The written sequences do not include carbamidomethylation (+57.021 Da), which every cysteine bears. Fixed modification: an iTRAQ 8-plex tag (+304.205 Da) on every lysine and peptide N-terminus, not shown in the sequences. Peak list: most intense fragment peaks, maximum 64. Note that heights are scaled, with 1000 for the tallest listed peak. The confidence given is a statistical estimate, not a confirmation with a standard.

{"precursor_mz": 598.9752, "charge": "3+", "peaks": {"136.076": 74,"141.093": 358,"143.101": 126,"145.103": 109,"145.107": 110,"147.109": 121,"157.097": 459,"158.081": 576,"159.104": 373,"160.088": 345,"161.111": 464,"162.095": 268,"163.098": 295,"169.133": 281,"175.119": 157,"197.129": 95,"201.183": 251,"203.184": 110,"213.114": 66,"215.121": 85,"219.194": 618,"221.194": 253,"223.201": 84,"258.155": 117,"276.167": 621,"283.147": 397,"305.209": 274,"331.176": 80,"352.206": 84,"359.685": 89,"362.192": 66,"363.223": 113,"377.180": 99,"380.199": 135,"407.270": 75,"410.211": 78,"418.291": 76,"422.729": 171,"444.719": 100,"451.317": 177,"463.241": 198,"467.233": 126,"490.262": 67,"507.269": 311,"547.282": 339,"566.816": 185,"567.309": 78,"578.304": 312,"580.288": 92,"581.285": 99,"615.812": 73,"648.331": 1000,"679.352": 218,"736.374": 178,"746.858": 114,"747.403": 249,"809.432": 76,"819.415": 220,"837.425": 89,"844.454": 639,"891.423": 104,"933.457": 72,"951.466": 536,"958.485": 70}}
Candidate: SDATGTNPVTGVDTR (confidence 99%)
PTMs: only the fixed ones; Elemental formula: C66[13C]7H123N22[15N]O29; Share of listed intensity explained: 39%; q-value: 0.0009; Order not fixed by the main ion series: S1-D2, V12-D13
Ion assignments:
648.331 y6
844.454 y8
276.167 y2
951.466 b7
547.282 y5
578.304 b3
507.269 b2
747.403 y7
819.415 b6-H2O
679.352 b4
736.374 b5
422.729 y8++
175.119 y1
258.155 y2-H2O
837.425 b6
809.432 a6
933.457 b7-H2O
958.485 y9
490.262 y4

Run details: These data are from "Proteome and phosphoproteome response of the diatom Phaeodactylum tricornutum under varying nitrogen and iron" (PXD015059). Derived from Phaeodactylum tricornutum. Cleavage enzyme: trypsin. Acquisition instrument: LTQ Orbitrap Velos.